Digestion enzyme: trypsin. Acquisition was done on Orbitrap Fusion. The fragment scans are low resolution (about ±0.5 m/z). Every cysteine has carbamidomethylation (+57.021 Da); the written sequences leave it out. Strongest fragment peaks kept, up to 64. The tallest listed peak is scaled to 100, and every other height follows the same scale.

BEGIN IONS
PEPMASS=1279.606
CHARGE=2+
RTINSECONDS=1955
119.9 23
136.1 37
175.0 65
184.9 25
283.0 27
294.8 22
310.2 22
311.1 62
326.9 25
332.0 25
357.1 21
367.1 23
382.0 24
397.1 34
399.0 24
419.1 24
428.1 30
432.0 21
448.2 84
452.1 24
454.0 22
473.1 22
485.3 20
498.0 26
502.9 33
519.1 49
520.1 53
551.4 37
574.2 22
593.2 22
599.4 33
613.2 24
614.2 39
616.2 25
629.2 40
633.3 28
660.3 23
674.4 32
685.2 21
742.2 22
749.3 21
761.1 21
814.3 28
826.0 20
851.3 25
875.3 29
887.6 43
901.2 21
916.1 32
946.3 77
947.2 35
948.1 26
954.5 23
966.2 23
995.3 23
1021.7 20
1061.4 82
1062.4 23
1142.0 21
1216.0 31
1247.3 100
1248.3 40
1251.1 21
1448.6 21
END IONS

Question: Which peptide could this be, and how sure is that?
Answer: YFATGSADAQVSLWDANELACLR
Confidence: high

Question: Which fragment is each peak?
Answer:
119.9: immonium F
175.0: y(1)
283.0: a(2)
311.1: b(2)
382.0: b(3)
448.2: y(3)
519.1: y(4)
614.2: y(5)-H2O
875.3: y(7)
946.3: y(8)
947.2: y(8) M+1
995.3: b(10)-NH3
1061.4: y(9)
1062.4: y(9) M+1
1247.3: y(10)
1248.3: y(10) M+1

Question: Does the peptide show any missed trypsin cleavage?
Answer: None.

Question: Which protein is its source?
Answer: GM21396p (tex, Q8MSF3, Drosophila melanogaster), residues 211 to 233.